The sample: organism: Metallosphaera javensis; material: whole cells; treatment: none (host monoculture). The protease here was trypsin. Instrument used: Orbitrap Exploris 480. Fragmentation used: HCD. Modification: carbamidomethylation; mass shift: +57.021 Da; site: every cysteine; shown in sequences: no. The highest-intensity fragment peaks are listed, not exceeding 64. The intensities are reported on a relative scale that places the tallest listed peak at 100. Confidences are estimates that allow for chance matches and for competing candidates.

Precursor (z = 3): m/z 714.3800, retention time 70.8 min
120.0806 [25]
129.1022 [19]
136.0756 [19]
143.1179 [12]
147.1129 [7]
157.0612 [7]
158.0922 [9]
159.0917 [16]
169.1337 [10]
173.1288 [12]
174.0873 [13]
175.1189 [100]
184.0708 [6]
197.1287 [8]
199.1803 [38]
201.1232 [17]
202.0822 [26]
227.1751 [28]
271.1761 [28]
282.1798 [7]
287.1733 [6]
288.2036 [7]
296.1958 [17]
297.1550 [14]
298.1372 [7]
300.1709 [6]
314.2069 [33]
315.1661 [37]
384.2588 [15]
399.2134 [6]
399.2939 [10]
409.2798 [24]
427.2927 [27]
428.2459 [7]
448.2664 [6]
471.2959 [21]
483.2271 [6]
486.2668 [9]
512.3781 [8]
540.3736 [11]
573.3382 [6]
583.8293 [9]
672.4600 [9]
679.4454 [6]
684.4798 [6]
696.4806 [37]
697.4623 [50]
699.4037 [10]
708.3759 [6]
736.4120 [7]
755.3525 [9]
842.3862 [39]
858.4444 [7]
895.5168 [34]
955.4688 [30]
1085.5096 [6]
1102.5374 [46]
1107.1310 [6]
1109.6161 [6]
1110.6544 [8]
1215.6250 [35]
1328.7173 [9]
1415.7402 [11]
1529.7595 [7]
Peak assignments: 175.1189 (y1), 288.2036 (y2), 573.3382 (y5), 287.1733 (y5++), 736.4120 (y6), 158.0922 (y1-NH3), 271.1761 (y2-NH3), 384.2588 (y3-NH3), 708.3759 (p-H2O+++), 136.0756 (imm Y)
Interpretation: EEQGLGHTIDVIIYDGILR
Assignment confidence: 60%
Other contenders: none of these (prob. 40%)
Measured neutral mass: 2140.118 Da